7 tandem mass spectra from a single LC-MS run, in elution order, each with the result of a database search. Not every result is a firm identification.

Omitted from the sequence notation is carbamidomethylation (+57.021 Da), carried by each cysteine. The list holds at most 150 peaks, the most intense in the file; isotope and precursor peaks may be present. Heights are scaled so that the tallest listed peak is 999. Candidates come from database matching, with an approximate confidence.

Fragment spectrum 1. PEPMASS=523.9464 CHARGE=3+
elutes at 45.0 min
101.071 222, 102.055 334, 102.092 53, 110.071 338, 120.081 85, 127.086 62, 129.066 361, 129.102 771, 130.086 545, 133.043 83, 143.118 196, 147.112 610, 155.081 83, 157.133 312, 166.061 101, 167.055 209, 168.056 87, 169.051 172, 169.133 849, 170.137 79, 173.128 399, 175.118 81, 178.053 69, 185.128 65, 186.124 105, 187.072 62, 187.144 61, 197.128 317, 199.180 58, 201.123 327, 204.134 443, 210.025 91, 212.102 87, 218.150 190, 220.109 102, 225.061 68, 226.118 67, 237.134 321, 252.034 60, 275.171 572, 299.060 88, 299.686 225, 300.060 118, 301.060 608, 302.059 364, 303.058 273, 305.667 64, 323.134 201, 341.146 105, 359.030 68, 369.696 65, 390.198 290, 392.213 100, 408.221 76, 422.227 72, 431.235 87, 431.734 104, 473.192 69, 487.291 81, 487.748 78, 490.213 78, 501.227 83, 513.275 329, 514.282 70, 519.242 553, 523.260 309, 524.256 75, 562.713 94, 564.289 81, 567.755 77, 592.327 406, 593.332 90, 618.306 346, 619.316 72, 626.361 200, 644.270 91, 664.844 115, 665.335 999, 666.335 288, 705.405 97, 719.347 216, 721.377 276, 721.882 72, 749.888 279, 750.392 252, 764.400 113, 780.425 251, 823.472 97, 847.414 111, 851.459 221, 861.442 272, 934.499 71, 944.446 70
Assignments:
mz,ion
101.071,a2
102.055,immonium E
129.066,b2
129.102,y1-H2O
130.086,y1-NH3
147.112,y1
186.124,y2-H2O
204.134,y2
226.118,internal PGA
275.171,y3
390.198,y4
501.227,y5-H2O
513.275,b5
514.282,b5 isotope
519.242,y5
618.306,y6
626.361,b6
664.844,y13²⁺
705.405,b7-H2O
719.347,y7
721.377,y14²⁺
721.882,y14²⁺ isotope
749.888,y15²⁺
750.392,y15²⁺ isotope
780.425,b8
823.472,a9
847.414,y9
851.459,b9
934.499,b10-H2O
Interpretation: AGLDRIPGATVEDAGK
Estimated probability: 99%
PTMs: none | Precursor mass error: +1.0 ppm | Bond coverage: 14 of 15 | Precursor neutral mass: 1568.817 Da

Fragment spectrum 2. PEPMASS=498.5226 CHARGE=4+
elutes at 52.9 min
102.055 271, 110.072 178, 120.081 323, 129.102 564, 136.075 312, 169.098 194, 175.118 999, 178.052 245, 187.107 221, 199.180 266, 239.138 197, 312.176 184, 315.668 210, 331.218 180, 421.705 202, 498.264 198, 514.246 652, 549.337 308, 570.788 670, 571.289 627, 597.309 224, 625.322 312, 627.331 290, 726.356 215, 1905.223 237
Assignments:
mz,ion
169.098,internal PA
175.118,y1
187.107,a2
315.668,y5²⁺
331.218,y2
421.705,y7²⁺
514.246,y9²⁺
570.788,y10²⁺
571.289,y10²⁺ isotope
625.322,b6
627.331,y11²⁺
Interpretation: DVKPANILIANPDSPDRR
Estimated probability: 90%
PTMs: none | Precursor mass error: +0.9 ppm | Bond coverage: 8 of 17 | Precursor neutral mass: 1990.061 Da

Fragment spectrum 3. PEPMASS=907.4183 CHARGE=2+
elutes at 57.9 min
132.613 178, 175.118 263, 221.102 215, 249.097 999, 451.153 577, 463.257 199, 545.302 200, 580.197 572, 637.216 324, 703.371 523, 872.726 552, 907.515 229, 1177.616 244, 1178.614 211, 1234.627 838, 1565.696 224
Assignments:
mz,ion
175.118,y1
221.102,a2
249.097,b2
451.153,b4
545.302,y4
580.197,b5
637.216,b6
703.371,y6
1177.616,y10
1178.614,y10 isotope
1234.627,y11
Interpretation: [Gln->pyro-Glu]-QHSDEGPYTISAEQIR
Estimated probability: 90%
PTMs: cyclisation to pyroglutamate on the N-terminus | Precursor mass error: -3.2 ppm | Bond coverage: 7 of 15 | Precursor neutral mass: 1812.822 Da

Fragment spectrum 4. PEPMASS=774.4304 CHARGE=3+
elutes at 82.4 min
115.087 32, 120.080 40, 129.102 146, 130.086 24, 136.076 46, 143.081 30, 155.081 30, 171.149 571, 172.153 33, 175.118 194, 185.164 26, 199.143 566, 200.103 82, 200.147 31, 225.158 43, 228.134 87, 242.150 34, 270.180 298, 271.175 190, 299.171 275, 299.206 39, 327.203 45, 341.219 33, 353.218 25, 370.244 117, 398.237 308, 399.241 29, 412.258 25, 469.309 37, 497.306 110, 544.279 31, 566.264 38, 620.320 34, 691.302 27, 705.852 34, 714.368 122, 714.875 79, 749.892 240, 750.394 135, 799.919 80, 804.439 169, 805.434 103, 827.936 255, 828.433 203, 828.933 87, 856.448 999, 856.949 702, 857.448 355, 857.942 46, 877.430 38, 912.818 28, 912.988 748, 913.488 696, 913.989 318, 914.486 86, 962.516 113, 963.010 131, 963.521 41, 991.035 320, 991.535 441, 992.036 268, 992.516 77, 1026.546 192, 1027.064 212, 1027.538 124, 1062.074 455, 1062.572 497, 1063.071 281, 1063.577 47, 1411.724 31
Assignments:
mz,ion
115.087,internal AA-CO
143.081,internal AA
155.081,internal GP
171.149,a2
172.153,a2 isotope
175.118,y1
199.143,b2
200.103,internal AAG
200.147,b2 isotope
228.134,internal AGV
242.150,internal VAA
270.180,b3
299.171,internal VAAG
327.203,internal GVLG
341.219,b4
370.244,a5
398.237,b5
399.241,b5 isotope
469.309,a6
497.306,b6
620.320,y6
705.852,y14-NH3²⁺
714.368,y14²⁺
714.875,y14²⁺ isotope
749.892,y15²⁺
750.394,y15²⁺ isotope
804.439,y8
827.936,y17²⁺
828.433,y17²⁺ isotope
828.933,y17²⁺ 2nd isotope
856.448,y18²⁺
856.949,y18²⁺ isotope
857.448,y18²⁺ 2nd isotope
857.942,y18²⁺ 3rd isotope
912.988,y19²⁺
913.488,y19²⁺ isotope
913.989,y19²⁺ 2nd isotope
914.486,y19²⁺ 3rd isotope
962.516,y20²⁺
963.010,y20²⁺ isotope
991.035,y21²⁺
991.535,y21²⁺ isotope
992.036,y21²⁺ 2nd isotope
1026.546,y22²⁺
1062.074,y23²⁺
1062.572,y23²⁺ isotope
1063.071,y23²⁺ 2nd isotope
1063.577,y23²⁺ 3rd isotope
Interpretation: VVAAGVLGGVAPTRGPDAISGGLMR
Estimated probability: 99%
PTMs: none | Precursor mass error: +0.4 ppm | Bond coverage: 12 of 24 | Precursor neutral mass: 2320.269 Da

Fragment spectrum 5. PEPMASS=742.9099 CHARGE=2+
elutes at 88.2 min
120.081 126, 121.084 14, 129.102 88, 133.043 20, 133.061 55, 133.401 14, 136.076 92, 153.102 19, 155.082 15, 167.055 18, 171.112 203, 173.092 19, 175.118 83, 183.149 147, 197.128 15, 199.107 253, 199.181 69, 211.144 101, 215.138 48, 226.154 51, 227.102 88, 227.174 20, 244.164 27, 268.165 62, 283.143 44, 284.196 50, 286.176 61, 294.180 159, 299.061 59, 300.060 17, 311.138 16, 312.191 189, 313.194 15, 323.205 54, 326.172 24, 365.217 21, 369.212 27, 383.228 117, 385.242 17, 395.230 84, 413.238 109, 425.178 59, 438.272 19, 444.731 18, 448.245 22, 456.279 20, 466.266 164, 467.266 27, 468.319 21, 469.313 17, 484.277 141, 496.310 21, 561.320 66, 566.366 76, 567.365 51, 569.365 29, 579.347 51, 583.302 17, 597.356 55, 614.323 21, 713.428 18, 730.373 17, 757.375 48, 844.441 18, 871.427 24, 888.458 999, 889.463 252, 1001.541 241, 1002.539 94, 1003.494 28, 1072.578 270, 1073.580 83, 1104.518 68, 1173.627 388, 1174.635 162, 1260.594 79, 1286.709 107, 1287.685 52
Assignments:
mz,ion
155.082,internal TA-H2O
171.112,a2
173.092,internal TA
175.118,y1
183.149,internal PI-CO
197.128,internal IT-H2O
199.107,b2
211.144,internal PI
215.138,internal IT
268.165,internal ITA-H2O
284.196,a3
286.176,internal ITA
294.180,b3-H2O
312.191,b3
313.194,b3 isotope
383.228,internal PITA
385.242,a4
395.230,b4-H2O
413.238,b4
444.731,y8²⁺
456.279,a5
466.266,b5-H2O
467.266,b5-H2O isotope
484.277,b5
496.310,internal PITAL
561.320,y5
569.365,a6
579.347,b6-H2O
597.356,b6
871.427,y8-NH3
888.458,y8
889.463,y8 isotope
1001.541,y9
1002.539,y9 isotope
1072.578,y10
1073.580,y10 isotope
1173.627,y11
1174.635,y11 isotope
1286.709,y12
Interpretation: TPITALPTELAAMR
Estimated probability: 99%
PTMs: none | Precursor mass error: -1.1 ppm | Bond coverage: 7 of 13 | Precursor neutral mass: 1483.805 Da

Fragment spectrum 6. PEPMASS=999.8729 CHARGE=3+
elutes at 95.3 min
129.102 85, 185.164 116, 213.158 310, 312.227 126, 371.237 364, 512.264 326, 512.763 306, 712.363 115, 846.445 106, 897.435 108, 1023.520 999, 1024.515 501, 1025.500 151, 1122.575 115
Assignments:
mz,ion
185.164,a2
213.158,b2
312.227,b3
371.237,y3
512.264,y10²⁺
512.763,y10²⁺ isotope
846.445,b17²⁺
1023.520,y10
1024.515,y10 isotope
1122.575,y11
Interpretation: VLVVSTDQAHSLGDVLGIAVPPTGQGDPVR
Estimated probability: 60%
Precursor neutral mass: 2996.597 Da

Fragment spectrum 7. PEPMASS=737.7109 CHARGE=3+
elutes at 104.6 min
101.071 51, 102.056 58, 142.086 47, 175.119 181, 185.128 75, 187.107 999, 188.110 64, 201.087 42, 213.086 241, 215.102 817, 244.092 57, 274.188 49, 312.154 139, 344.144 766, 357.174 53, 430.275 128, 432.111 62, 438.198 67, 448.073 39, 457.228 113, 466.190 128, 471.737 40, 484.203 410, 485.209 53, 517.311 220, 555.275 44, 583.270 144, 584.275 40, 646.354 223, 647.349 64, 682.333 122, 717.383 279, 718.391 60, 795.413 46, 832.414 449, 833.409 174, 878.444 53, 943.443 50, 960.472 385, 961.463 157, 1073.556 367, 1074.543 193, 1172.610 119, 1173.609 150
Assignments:
mz,ion
101.071,immonium Q
102.056,immonium E
175.119,y1
187.107,a2
188.110,a2 isotope
201.087,internal AE
213.086,internal PD
215.102,b2
244.092,internal QD
274.188,y2
312.154,internal PDV
344.144,b3
357.174,internal LQD
430.275,y4
457.228,b4
471.737,y9-H2O²⁺
484.203,internal PDVGD
485.209,internal PDVGD isotope
517.311,y5
583.270,internal PDVGDV
584.275,internal PDVGDV isotope
646.354,y6
717.383,y7
718.391,y7 isotope
832.414,y8
943.443,y9-NH3
960.472,y9
1073.556,y10
Interpretation: DVELPDVGDVVLQDAESGVVR
Estimated probability: 99%
PTMs: none | Precursor mass error: +1.9 ppm | Bond coverage: 12 of 20 | Precursor neutral mass: 2210.111 Da

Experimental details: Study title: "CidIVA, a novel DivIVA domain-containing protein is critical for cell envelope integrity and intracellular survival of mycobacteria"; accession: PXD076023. Sample conditions: organism: Mycobacterium smegmatis; material: cell lysate immunoprecipitate; treatment: anti-FLAG pull-down; time: 12 h growth. For digestion, trypsin was used. Spectra were recorded on orbitrap using HCD fragmentation.